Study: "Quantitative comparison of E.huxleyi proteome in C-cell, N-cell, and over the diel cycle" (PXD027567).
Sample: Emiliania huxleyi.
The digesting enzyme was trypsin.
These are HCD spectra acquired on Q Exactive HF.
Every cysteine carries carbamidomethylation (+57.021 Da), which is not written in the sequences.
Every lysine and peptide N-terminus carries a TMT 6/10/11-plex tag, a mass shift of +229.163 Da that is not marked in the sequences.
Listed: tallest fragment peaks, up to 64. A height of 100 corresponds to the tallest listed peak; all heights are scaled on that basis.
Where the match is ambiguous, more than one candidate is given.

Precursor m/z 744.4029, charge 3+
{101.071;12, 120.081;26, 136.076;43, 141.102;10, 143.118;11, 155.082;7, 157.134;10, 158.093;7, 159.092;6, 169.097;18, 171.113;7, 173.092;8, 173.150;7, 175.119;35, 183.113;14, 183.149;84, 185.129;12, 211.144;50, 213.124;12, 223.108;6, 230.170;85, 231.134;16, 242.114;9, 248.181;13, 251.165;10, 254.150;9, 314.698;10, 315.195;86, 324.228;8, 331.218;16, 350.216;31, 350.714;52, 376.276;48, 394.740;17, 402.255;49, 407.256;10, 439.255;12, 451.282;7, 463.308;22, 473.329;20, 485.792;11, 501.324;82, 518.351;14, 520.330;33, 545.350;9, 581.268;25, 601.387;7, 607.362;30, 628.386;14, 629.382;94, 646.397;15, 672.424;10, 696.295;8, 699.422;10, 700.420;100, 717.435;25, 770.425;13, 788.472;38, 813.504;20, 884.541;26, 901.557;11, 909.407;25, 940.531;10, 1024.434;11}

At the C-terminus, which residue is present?
It is arginine (R).

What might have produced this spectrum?
TAVQALAPLLDGGVDNYER - secure

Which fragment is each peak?
101.071 -> Imm-Q, 136.076 -> Imm-Y, 158.093 -> y1-17, 175.119 -> y1, 230.170 -> whole tag, 324.228 -> internal PLL, 331.218 -> b1, 402.255 -> b2, 439.255 -> internal PLLD, 473.329 -> a3, 501.324 -> b3, 581.268 -> y4, 601.387 -> a4, 629.382 -> b4, 672.424 -> a5, 696.295 -> y5, 700.420 -> b5, 813.504 -> b6, 884.541 -> b7, 909.407 -> y8, 1024.434 -> y9